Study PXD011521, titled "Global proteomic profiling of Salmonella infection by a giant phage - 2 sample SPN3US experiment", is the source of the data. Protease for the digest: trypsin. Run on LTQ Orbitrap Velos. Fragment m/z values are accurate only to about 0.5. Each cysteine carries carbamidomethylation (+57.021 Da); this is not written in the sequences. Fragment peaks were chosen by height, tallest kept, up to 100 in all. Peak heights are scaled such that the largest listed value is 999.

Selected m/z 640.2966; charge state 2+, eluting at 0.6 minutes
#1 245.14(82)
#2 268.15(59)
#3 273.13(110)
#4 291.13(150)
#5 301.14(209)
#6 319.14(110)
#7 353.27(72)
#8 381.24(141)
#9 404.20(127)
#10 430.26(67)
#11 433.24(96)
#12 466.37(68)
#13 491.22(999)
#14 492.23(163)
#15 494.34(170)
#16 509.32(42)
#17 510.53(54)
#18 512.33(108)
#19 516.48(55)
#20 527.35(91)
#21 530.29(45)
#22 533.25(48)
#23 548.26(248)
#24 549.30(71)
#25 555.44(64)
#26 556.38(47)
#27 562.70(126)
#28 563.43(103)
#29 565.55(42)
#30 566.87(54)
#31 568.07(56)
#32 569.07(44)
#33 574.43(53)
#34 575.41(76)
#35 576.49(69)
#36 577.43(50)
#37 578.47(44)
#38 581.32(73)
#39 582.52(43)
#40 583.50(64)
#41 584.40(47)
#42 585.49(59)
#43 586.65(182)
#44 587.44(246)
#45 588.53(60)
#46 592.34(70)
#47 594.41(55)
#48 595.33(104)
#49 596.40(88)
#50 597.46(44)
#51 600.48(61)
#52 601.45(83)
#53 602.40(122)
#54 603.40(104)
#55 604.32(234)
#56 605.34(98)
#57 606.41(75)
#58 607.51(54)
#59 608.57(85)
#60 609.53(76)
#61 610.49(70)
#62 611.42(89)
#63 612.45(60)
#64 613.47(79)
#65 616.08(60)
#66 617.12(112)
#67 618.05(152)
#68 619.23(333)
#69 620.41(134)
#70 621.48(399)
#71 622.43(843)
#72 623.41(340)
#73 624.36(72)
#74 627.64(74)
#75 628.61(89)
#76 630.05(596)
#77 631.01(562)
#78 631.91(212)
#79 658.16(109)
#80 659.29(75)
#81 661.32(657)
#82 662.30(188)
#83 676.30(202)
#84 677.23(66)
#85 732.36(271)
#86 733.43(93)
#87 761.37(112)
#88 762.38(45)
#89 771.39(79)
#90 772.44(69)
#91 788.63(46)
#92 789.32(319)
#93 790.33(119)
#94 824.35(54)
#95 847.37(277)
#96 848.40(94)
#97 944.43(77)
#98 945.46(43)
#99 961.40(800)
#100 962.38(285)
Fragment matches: 404.20 y3; 491.22 y4; 604.32 y5; 661.32 y6; 732.36 y7; 847.37 y8; 961.40 y9; 562.70 y10++; 319.14 b2; 433.24 b3; 548.26 b4; 619.23 b5; 676.30 b6; 789.32 b7; 273.13 y2-NH3; 944.43 y9-NH3; 301.14 b2-H2O; 530.29 b4-H2O; 771.39 b7-H2O; 291.13 a2; 761.37 a7; 492.23 y4 iso1; 549.30 b4 iso1; 605.34 y5 iso1; 620.41 b5 iso1; 662.30 y6 iso1; 677.23 b6 iso1; 733.43 y7 iso1; 790.33 b7 iso1; 848.40 y8 iso1; 945.46 y9-NH3 iso1; 962.38 y9 iso1
Candidate: (ac)-LYNDAGISNDR [0.80]